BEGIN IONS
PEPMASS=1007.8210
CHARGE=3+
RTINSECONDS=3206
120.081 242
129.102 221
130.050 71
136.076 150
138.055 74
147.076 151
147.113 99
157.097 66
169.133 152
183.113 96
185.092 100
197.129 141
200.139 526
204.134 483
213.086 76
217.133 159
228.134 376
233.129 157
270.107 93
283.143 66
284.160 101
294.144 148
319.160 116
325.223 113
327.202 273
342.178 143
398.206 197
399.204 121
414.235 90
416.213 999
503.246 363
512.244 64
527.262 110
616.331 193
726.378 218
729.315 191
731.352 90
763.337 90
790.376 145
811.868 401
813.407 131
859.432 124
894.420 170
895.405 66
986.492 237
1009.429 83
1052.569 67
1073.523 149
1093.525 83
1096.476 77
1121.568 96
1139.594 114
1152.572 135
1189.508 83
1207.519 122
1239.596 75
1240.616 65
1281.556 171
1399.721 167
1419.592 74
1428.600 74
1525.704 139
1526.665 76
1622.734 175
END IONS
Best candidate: NLVSPVKNAESPYPPFGGASDYDLSPDGK
Assignment confidence: almost certain, 99%
Modifications: none
Calculated mass: 3020.4403 Da
Precursor error: +0.3 ppm
Share of listed intensity explained: 69%
Cleavages seen: 17 of 28
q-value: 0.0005
Precursor neutral mass: 3020.441 Da
Order taken from the database: N1-L2, P5-E10, P12-Y13, P15-F16, G17-A19, S20-D21
Marked peaks:
- Imm-F, 120.08
- y1-H2O, 129.10
- Imm-Y, 136.08
- y1, 147.11
- SP-CO internal, 157.10
- PV-CO internal, 169.13
- SP internal, 185.09
- PV internal, 197.13
- a2, 200.14
- y2, 204.13
- PD internal, 213.09
- b2, 228.13
- PDG internal, 270.11
- VSP internal, 284.16
- y3, 319.16
- PVK internal, 325.22
- b3, 327.20
- PPF internal, 342.18
- y4-H2O, 398.21
- PPFG internal, 399.20
- b4, 414.24
- y4, 416.21
- y5, 503.25
- PPFGGA internal, 527.26
- y6, 616.33
- y7, 731.35
- y15++, 763.34
- y16++, 811.87
- y8, 894.42
- b10, 1052.57
- y10, 1096.48
- b11, 1139.59
- y12-NH3, 1207.52
- y13, 1281.56
- b13, 1399.72
- y16, 1622.73

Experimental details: Sample conditions: material: conidial surface peptides (trypsin shaving); medium: potato dextrose agar. enzyme=trypsin. Measurements were performed with Q Exactive HF as the instrument.